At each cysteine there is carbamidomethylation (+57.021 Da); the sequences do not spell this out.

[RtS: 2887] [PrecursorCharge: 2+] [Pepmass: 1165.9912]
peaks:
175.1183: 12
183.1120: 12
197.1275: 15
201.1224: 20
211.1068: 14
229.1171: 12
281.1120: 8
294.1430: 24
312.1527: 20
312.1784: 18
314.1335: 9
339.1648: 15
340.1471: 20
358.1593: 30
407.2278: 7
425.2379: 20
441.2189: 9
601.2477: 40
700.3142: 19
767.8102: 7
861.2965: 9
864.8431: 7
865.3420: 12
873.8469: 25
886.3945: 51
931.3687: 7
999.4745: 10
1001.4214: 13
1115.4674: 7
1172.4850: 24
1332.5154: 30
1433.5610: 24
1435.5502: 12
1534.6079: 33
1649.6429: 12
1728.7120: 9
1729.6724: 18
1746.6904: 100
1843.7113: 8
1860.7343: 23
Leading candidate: EVT(fo)INPDTTCGNDWVCEHR
Est. probability: 90%
PTMs: formylation on T3 | Theoretical neutral mass: 2329.9692 Da | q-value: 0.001 | Residues the ladder does not order: E1-V2
Ion assignments: y1 = 175.12, a2 = 201.12, b2-H2O = 211.11, b2 = 229.12, y2 = 312.18, internal PDT = 314.13, b3-H2O = 340.15, b3 = 358.16, y3 = 441.22, y4 = 601.25, y5 = 700.31, y12^2 = 767.81, y14-H2O^2 = 864.84, y14-NH3^2 = 865.34, y14^2 = 873.85, y6 = 886.39, y7 = 1001.42, y8 = 1115.47, y9 = 1172.49, y10 = 1332.52, y11 = 1433.56, y12 = 1534.61, y13 = 1649.64, y14-NH3 = 1729.67, y14 = 1746.69, y15-NH3 = 1843.71, y15 = 1860.73

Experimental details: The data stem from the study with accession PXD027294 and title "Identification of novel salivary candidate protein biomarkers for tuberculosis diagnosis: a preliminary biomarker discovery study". The sample was obtained from Homo sapiens. Conditions of this sample: material: saliva. The proteins underwent trypsin digestion. Instrument and fragmentation method: Q Exactive, HCD.